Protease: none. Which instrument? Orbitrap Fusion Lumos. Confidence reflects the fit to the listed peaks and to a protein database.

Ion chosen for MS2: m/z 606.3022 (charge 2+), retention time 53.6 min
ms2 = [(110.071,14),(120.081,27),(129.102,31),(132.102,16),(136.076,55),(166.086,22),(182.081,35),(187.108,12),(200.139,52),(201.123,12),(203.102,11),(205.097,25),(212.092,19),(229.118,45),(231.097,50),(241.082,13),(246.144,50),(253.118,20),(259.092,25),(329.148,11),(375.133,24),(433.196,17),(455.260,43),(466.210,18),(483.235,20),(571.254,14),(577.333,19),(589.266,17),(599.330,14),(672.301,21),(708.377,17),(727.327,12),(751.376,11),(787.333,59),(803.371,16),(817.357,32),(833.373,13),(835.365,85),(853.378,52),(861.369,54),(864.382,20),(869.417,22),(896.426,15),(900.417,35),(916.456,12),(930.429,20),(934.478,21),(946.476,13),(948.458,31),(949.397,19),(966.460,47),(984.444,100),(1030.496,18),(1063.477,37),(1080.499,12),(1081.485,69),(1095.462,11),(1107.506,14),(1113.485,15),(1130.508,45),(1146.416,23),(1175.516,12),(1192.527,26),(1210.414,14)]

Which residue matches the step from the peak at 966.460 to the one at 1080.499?
A gap of 114.039 fits asparagine (N), residue mass 114.043.

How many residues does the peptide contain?
Length: 10 residues.

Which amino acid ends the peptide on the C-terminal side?
The residue is leucine or isoleucine (L/I).

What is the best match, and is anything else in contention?
EEMKATYINL (confident, 99%)

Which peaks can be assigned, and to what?
b7-H2O 835.365
imm(Y) 136.076
b7 853.378
a2 231.097
y2 246.144
b8 966.460
y2-NH3 229.118
b9-NH3 1063.477
b8-H2O 948.458
b2 259.092
b6-H2O 672.301
b5 589.266
y1 132.102
b5-H2O 571.254
b2-H2O 241.082
b9 1080.499

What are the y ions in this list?
y1 and y2.

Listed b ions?
b2, b5, b7, b8 and b9.

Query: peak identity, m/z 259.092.
m/z 259.092 is assigned as b2, that is, the first 2 residues (EE), charge 1+.